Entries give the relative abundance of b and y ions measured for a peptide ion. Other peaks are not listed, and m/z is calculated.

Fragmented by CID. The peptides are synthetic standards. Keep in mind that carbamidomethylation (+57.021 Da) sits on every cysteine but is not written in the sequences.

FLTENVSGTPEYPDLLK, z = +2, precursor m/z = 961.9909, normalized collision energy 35
362.207 (1) = b3
373.281 (2) = y3
488.308 (1) = y4
491.250 (2) = b4
585.361 (42) = y5
605.293 (3) = b5
704.361 (17) = b6
716.870 (1) = y13^2+
748.424 (17) = y6
791.393 (10) = b7
831.915 (9) = y15^2+
848.415 (5) = b8
877.467 (2) = y7
888.457 (2) = y16^2+
949.463 (32) = b9
974.519 (100) = y8
1046.515 (3) = b10
1075.567 (14) = y9
1132.589 (34) = y10
1175.558 (6) = b11
1219.620 (73) = y11
1318.689 (9) = y12
1338.621 (19) = b12
1432.732 (8) = y13
1550.701 (1) = b14
1561.774 (2) = y14
1663.785 (3) = b15
1776.869 (4) = b16

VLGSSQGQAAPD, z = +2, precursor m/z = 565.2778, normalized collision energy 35
213.160 (1) = b2
231.098 (50) = y2
270.181 (1) = b3
302.135 (6) = y3
357.213 (1) = b4
373.172 (2) = y4
444.245 (1) = b5
501.230 (1) = y5
558.252 (2) = y6
572.304 (1) = b6
629.325 (1) = b7
686.310 (1) = y7
757.384 (3) = b8
773.342 (1) = y8
828.421 (10) = b9
860.374 (1) = y9
899.458 (100) = b10
917.396 (1) = y10
996.511 (1) = b11
1030.480 (1) = y11

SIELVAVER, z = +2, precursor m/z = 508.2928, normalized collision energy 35
175.119 (4) = y1
201.123 (32) = b2
287.171 (2) = y5^2+
304.162 (27) = y2
330.166 (24) = b3
343.713 (1) = y6^2+
403.230 (40) = y3
408.235 (14) = y7^2+
443.250 (39) = b4
464.777 (2) = y8^2+
474.267 (100) = y4
542.318 (42) = b5
573.336 (59) = y5
613.356 (22) = b6
686.420 (35) = y6
712.424 (12) = b7
815.462 (94) = y7
841.467 (4) = b8
928.546 (1) = y8

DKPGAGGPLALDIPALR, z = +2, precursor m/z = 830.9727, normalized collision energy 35
244.129 (1) = b2
288.203 (1) = y2
340.672 (1) = b8^2+
341.182 (1) = b3
359.240 (1) = y3
397.214 (1) = b9^2+
398.203 (1) = b4
432.732 (1) = b10^2+
456.293 (10) = y4
469.241 (1) = b5
489.274 (1) = b11^2+
491.308 (1) = y9^2+
526.262 (1) = b6
539.835 (1) = y10^2+
569.377 (37) = y5
583.283 (1) = b7
596.856 (1) = y12^2+
603.330 (1) = b13^2+
632.375 (1) = y13^2+
660.885 (1) = y14^2+
680.336 (1) = b8
684.404 (6) = y6
687.375 (1) = b15^2+
709.412 (100) = y15^2+
773.459 (26) = y16^2+
793.420 (1) = b9
797.488 (9) = y7
864.457 (2) = b10
868.525 (6) = y8
977.541 (3) = b11
981.609 (1) = y9
1078.662 (10) = y10
1092.568 (21) = b12
1135.683 (6) = y11
1192.705 (11) = y12
1205.652 (4) = b13
1263.742 (2) = y13
1302.705 (1) = b14
1320.763 (3) = y14
1373.742 (1) = b15
1417.816 (5) = y15
1486.826 (1) = b16

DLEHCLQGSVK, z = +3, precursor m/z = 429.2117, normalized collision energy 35
147.113 (1) = y1
195.621 (1) = y4^2+
229.118 (29) = b2
246.181 (27) = y2
248.114 (1) = b4^2+
259.650 (2) = y5^2+
316.192 (2) = y6^2+
328.129 (1) = b5^2+
333.213 (1) = y3
358.161 (3) = b3
384.671 (13) = b6^2+
390.235 (35) = y4
396.208 (3) = y7^2+
448.700 (22) = b7^2+
464.737 (10) = y8^2+
477.211 (3) = b8^2+
495.220 (1) = b4
518.293 (22) = y5
520.727 (38) = b9^2+
529.258 (100) = y9^2+
570.261 (2) = b10^2+
585.800 (3) = y10^2+
631.377 (1) = y6
655.250 (3) = b5
768.334 (3) = b6
791.408 (1) = y7
896.393 (1) = b7
1040.447 (1) = b9

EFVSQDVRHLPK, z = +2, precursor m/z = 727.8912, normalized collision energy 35
244.166 (35) = y2
277.118 (3) = b2
357.250 (5) = y3
375.243 (1) = y6^2+
376.187 (1) = b3
463.219 (1) = b4
481.241 (1) = b8^2+
494.309 (6) = y4
496.785 (1) = y8^2+
540.301 (13) = y9^2+
549.770 (22) = b9^2+
589.836 (10) = y10^2+
591.277 (4) = b5
606.312 (28) = b10^2+
650.410 (9) = y5
654.838 (9) = b11^2+
663.370 (51) = y11^2+
706.304 (15) = b6
749.478 (19) = y6
805.373 (2) = b7
864.505 (7) = y7
961.474 (11) = b8
992.564 (4) = y8
1079.596 (10) = y9
1098.533 (15) = b9
1178.664 (2) = y10
1211.617 (100) = b10
1308.670 (1) = b11
1325.732 (1) = y11

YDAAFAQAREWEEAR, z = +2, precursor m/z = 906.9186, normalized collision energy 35
279.098 (1) = b2
350.135 (1) = b3
375.199 (3) = y3
421.172 (1) = b4
488.236 (1) = y7^2+
504.241 (1) = y4
523.754 (1) = y8^2+
562.262 (1) = b10^2+
568.240 (1) = b5
587.784 (1) = y9^2+
623.302 (1) = y10^2+
639.277 (1) = b6
655.302 (1) = b11^2+
690.321 (5) = y5
696.836 (1) = y11^2+
719.823 (1) = b12^2+
732.355 (1) = y12^2+
767.873 (100) = y13^2+
784.344 (1) = b13^2+
819.363 (3) = y6
825.387 (1) = y14^2+
838.373 (1) = b8
975.464 (1) = y7
994.474 (2) = b9
1046.501 (1) = y8
1123.517 (3) = b10
1174.560 (1) = y9
1245.597 (1) = y10
1309.596 (1) = b11
1392.666 (1) = y11
1438.639 (4) = b12
1463.703 (1) = y12
1534.740 (1) = y13
1567.681 (10) = b13
1638.718 (2) = b14

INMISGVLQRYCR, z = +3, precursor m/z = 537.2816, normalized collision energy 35
175.119 (1) = y1
228.134 (13) = b2
327.661 (1) = y4^2+
335.150 (1) = y2
359.175 (8) = b3
391.690 (1) = y5^2+
448.232 (2) = y6^2+
472.259 (4) = b4
497.766 (1) = y7^2+
498.213 (1) = y3
526.277 (11) = y8^2+
556.816 (1) = b10^2+
559.291 (1) = b5
569.793 (43) = y9^2+
616.312 (1) = b6
626.335 (49) = y10^2+
638.348 (1) = b11^2+
654.314 (1) = y4
691.855 (100) = y11^2+
715.381 (1) = b7
718.363 (1) = b12^2+
748.877 (30) = y12^2+
782.373 (1) = y5
828.465 (1) = b8
895.457 (1) = y6
956.523 (1) = b9
994.525 (1) = y7

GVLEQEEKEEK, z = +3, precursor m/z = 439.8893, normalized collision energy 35
147.113 (1) = y1
157.097 (17) = b2
267.150 (1) = y4^2+
270.181 (4) = b3
276.155 (2) = y2
331.671 (1) = y5^2+
396.193 (1) = y6^2+
399.224 (1) = b4
405.198 (1) = y3
460.222 (8) = y7^2+
521.756 (2) = b9^2+
527.282 (1) = b5
533.293 (1) = y4
581.285 (100) = y9^2+
586.278 (2) = b10^2+
656.325 (1) = b6
662.336 (1) = y5
785.368 (1) = b7
791.378 (1) = y6
913.463 (1) = b8
919.437 (1) = y7
1042.505 (1) = b9

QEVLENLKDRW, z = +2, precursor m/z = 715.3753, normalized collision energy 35
205.097 (9) = y1
258.108 (9) = b2
357.177 (13) = b3
359.206 (5) = y5^2+
361.198 (30) = y2
416.227 (4) = y6^2+
470.261 (12) = b4
476.225 (25) = y3
480.749 (8) = y7^2+
535.280 (5) = b9^2+
537.291 (22) = y8^2+
599.304 (17) = b5
604.320 (91) = y4
613.330 (100) = b10^2+
651.346 (21) = y10^2+
826.430 (5) = b7
831.447 (33) = y6
954.525 (6) = b8
960.490 (58) = y7
1069.552 (10) = b9
1073.574 (26) = y8
1172.642 (13) = y9
1225.654 (29) = b10
1301.685 (1) = y10

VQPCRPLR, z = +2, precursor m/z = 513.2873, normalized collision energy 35
175.119 (14) = y1
228.134 (18) = b2
271.182 (1) = y4^2+
288.203 (1) = y2
321.163 (1) = b5^2+
325.187 (1) = b3
351.197 (1) = y5^2+
369.689 (10) = b6^2+
385.256 (21) = y3
399.724 (100) = y6^2+
426.231 (1) = b7^2+
463.753 (9) = y7^2+
485.218 (2) = b4
541.357 (2) = y4
641.319 (14) = b5
701.388 (2) = y5
738.372 (12) = b6
798.440 (52) = y6
851.456 (24) = b7
926.499 (1) = y7

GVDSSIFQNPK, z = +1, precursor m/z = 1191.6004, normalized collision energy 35
358.208 (7) = y3
359.156 (1) = b4
446.188 (1) = b5
486.267 (12) = y4
559.272 (6) = b6
633.336 (38) = y5
706.341 (6) = b7
746.420 (11) = y6
833.452 (13) = y7
834.399 (9) = b8
920.484 (100) = y8
948.442 (19) = b9
1035.510 (15) = y9
1045.495 (4) = b10
1134.579 (1) = y10